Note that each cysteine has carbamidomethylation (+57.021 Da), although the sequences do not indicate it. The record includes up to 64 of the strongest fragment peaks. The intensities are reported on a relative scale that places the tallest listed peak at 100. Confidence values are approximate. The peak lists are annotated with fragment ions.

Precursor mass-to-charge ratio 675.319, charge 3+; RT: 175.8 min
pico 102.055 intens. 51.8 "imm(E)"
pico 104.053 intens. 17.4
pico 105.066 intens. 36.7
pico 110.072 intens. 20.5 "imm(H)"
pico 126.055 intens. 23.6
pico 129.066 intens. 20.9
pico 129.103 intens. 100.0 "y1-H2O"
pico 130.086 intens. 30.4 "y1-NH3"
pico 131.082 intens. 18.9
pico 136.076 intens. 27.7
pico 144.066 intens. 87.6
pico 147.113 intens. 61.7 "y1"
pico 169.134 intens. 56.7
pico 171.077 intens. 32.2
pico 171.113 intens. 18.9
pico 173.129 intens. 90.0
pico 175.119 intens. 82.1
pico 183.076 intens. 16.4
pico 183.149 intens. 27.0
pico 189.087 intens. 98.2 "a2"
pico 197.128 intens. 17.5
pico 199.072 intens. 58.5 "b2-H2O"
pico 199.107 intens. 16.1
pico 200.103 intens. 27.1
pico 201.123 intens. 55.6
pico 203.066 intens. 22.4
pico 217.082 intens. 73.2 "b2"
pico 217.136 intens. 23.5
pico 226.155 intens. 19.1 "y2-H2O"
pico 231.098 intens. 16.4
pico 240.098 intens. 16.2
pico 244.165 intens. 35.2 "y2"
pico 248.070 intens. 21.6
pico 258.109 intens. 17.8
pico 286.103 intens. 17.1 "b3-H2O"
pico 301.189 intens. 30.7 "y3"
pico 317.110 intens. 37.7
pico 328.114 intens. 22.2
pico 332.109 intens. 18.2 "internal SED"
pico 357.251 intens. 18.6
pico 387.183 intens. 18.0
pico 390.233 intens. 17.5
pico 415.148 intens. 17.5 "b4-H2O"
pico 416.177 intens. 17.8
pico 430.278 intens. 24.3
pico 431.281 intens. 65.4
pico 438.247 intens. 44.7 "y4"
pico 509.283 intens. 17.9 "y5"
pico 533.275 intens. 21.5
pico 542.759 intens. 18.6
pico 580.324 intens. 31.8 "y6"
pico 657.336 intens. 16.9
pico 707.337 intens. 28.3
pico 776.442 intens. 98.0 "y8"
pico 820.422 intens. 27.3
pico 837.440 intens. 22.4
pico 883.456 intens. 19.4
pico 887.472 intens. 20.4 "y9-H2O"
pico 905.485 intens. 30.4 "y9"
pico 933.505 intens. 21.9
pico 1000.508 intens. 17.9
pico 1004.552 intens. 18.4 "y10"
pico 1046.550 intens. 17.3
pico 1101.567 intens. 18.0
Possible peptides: {"DTSEDTEELVEPVAAHGPK": "firm"}
Modified residues: none; Chemical formula: C85H134N22O35; Theoretical neutral mass: 2022.9382 Da; Explained intensity: 42%; Cleavages seen: 10 of 18; From protein: 26S proteasome non-ATPase regulatory subunit 1 (PSMD1, A0ABI7YI52); Species: Felis catus; Precursor neutral mass: 2022.935 Da; Order taken from the database: D1-T2, S3-L9, P12-V13
Likely also present: SDNVLLGMEGSVK/2 at m/z 674.85, with b2 203.07, b3 317.11, y4 390.23, b4 416.18, y7 707.34, y8 820.42, y9 933.51

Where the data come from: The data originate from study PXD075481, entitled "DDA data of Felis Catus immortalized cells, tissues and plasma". The sample was taken from Felis catus. Sample details: material: brain tissue; health: healthy. Protein cleavage by trypsin. MS instrument: Q Exactive HF | fragmentation: HCD.